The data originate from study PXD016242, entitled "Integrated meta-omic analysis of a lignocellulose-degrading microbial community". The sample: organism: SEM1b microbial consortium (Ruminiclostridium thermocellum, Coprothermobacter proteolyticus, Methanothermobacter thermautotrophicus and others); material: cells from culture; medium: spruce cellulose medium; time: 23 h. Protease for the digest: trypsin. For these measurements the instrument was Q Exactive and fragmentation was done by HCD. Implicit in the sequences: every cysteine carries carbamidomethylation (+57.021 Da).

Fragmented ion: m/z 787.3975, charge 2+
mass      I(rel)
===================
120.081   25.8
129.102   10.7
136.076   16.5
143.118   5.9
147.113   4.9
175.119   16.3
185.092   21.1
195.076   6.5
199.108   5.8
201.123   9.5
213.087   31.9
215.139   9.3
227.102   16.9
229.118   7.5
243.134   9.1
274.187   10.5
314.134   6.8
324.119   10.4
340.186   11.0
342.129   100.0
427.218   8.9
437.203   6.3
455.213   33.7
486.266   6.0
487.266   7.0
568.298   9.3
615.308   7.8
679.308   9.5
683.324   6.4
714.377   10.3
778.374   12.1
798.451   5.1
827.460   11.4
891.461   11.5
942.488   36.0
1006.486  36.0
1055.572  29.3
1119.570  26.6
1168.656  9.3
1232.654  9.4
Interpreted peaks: 342.129: b3 | 455.213: b4 | 213.087: b2 | 1055.572: y9-CH4SO | 1119.570: y9 | 185.092: a2 | 227.102: internal-PE | 175.119: y1 | 778.374: y6 | 891.461: y7 | 827.460: y7-CH4SO | 340.186: internal-PEL | 274.187: y2 | 324.119: b3-H2O | 714.377: y6-CH4SO | 201.123: internal-VE-CO | 679.308: y5 | 1232.654: y10 | 215.139: internal-EL-CO | 568.298: internal-PELVE | 1168.656: y10-CH4SO | 243.134: internal-EL | 427.218: a4 | 615.308: y5-CH4SO | 229.118: internal-VE | 314.134: a3 | 195.076: b2-H2O | 683.324: b6 | 437.203: b4-H2O | 486.266: y4-CH4SO | 199.108: internal-PE-CO
Hits: {"DPELVELVEM(+15.99)EVR": "confident"}
Modifications: oxidation on M10 | Molecular formula: C67H112N16O25S | Theoretical neutral mass: 1572.7705 Da | Intensity explained: 76% | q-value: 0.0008 | Protein match: Elongation factor Tu (tuf, B5Y989) | Observed mass: 1572.780 Da